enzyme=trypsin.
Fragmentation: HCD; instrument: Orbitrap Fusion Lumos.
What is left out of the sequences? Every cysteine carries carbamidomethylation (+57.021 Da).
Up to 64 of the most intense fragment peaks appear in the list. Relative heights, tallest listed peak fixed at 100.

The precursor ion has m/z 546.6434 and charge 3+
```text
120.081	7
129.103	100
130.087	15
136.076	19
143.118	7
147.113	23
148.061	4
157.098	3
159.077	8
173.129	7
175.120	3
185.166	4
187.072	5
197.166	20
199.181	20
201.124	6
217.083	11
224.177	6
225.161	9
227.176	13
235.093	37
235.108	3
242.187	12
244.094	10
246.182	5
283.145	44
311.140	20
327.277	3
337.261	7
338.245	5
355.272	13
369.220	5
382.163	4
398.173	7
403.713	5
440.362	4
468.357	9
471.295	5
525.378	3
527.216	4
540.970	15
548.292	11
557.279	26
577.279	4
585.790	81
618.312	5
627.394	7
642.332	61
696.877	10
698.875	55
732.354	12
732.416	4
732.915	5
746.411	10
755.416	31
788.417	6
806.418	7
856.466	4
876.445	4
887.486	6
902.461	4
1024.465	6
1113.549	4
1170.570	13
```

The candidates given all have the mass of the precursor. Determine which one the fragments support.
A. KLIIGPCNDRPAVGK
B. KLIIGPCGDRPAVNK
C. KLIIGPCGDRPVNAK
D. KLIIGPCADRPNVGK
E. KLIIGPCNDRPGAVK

KLIIGPCNDRPGAVK, choice E. Matching the b and y ions to the spectrum gives 16 for A, 14 for B, 14 for C, 14 for D and 18 for E.

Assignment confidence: 0.99
Annotation:
129.103 y1-18
130.087 y1-17
147.113 y1
199.181 LI-28 internal
224.177 b2-18
225.161 b2-17
227.176 LI internal
242.187 b2
246.182 y2
327.277 a3
337.261 b3-18
338.245 b3-17
355.272 b3
440.362 a4
468.357 b4
471.295 y5
525.378 b5
540.970 parent-17^3+
557.279 y10^2+
577.279 y11-17^2+
585.790 y11^2+
627.394 y6
642.332 y12^2+
696.877 b13^2+
698.875 y13^2+
746.411 b14^2+
755.416 y14^2+
856.466 y8
1113.549 y10
1170.570 y11